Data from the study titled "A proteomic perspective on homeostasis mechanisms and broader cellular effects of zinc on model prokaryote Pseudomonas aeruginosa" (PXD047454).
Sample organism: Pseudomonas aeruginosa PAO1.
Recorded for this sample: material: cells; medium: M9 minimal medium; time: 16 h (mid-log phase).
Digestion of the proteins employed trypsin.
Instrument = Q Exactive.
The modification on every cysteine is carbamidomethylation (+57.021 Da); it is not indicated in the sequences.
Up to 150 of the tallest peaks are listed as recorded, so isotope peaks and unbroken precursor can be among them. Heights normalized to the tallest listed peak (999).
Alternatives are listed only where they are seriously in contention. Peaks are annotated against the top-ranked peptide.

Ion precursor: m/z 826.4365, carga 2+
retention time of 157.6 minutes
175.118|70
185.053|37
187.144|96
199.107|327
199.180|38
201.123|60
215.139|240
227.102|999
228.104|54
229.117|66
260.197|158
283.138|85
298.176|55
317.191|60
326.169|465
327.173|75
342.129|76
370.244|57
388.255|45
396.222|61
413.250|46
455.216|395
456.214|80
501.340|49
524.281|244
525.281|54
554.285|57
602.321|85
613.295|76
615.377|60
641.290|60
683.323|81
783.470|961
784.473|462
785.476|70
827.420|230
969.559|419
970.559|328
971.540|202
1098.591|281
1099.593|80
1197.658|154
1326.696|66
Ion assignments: y2 +IK at 260.197; y3 +Q at 388.255; y4 +L at 501.340; y5 +N at 615.377; y7 +PA at 783.470; y8 +W at 969.559; y9 +E at 1098.591; y10 +V at 1197.658; y11 +E at 1326.696; b2 +LD at 229.117; b3 +P at 326.169; b4 +E at 455.216; b5 +V at 554.285; b6 +E at 683.323; y3-H2O at 370.244; a2 at 201.123; a3 at 298.176; internal-PE-CO at 199.107; internal-PE at 227.102; internal-PAN at 283.138; internal-DPE at 342.129; internal-PANL at 396.222; internal-PANLQ at 524.281; internal-PEVEW at 641.290; internal-PE isotope at 228.104; b3 isotope at 327.173; internal-PANLQ isotope at 525.281; y7 isotope at 784.473; y7 2nd isotope at 785.476; y8 isotope at 970.559; y9 isotope at 1099.593
Putative peptide: LDPEVEWPANLQIK
Probability: 0.99
Formula: C76H118N18O23 | Error: -2.0 ppm | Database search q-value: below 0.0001 | Organism: Pseudomonas aeruginosa | Observed mass: 1650.858 Da